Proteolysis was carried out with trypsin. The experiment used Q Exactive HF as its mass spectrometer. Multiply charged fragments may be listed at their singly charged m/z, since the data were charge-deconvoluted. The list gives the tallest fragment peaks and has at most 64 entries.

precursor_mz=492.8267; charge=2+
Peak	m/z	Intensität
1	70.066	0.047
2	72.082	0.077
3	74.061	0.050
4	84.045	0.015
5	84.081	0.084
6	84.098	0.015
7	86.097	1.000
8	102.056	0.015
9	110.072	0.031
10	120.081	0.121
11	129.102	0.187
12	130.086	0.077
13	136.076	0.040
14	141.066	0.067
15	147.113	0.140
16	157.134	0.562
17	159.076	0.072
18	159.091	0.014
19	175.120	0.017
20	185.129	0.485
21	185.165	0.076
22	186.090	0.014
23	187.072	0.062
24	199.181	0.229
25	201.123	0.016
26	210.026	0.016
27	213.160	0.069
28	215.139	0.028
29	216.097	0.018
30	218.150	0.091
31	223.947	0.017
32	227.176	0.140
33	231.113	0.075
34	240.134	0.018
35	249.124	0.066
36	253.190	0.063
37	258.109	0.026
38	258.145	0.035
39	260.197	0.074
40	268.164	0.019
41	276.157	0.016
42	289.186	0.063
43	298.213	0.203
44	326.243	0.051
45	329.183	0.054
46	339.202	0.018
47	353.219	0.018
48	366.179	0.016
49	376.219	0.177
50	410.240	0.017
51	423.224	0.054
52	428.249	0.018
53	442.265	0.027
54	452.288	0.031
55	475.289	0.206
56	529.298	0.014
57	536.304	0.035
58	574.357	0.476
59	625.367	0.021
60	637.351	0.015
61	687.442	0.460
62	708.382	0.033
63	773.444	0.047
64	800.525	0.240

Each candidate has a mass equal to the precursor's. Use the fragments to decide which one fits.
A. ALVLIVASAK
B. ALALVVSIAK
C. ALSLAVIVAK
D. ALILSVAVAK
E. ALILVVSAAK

Answer: E
Series b and y, matched ions: 6 for A, 4 for B, 4 for C, 7 for D and 10 for E.

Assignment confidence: almost certain, 99%
Ion assignments:
72.082  immonium V
84.081  immonium K-NH3
86.097  immonium L/I
129.102  y1-H2O
130.086  y1-NH3
141.066  int(SA-H2O)
147.113  y1
157.134  a2
159.076  int(SA)
185.129  b2
185.165  int(LV-CO)
199.181  int(LI-CO)
201.123  y2-NH3
213.160  int(LV)
218.150  y2
227.176  int(LI)
240.134  int(VSA-H2O)
258.145  int(VSA)
289.186  y3
298.213  b3
326.243  int(ILV)
329.183  int(VSAA)
376.219  y4
475.289  y5
574.357  y6
687.442  y7
800.525  y8